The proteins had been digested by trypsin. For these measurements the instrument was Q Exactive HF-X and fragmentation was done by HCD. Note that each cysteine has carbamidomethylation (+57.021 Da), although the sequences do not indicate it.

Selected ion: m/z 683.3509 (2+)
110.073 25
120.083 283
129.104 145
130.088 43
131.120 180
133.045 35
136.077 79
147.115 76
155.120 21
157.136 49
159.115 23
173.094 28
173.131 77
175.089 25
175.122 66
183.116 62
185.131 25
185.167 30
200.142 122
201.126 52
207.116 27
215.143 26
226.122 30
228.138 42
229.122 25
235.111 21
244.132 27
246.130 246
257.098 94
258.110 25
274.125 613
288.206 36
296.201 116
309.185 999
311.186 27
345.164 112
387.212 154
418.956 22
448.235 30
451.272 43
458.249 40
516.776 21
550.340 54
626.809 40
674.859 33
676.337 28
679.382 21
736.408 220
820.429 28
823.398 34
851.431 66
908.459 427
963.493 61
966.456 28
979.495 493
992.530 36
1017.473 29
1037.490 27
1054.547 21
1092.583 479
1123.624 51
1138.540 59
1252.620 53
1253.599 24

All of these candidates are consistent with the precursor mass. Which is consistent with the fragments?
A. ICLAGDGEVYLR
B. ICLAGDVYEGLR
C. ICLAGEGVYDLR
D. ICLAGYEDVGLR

Result: A, ICLAGDGEVYLR.

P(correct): 0.90
Peak assignments: 274.13: b2, 979.50: y9, 1092.58: y10, 908.46: y8, 246.13: a2, 736.41: y6, 387.21: b3, 345.16: int(CLA), 136.08: imm Y, 175.12: y1, 851.43: y7, 550.34: y4, 1252.62: y11, 201.13: int(EV-CO), 157.14: int(LA-CO), 451.27: y3, 458.25: b4, 626.81: y11^2, 288.21: y2, 133.05: imm C(cam), 229.12: int(EV), 185.13: int(LA), 679.38: y5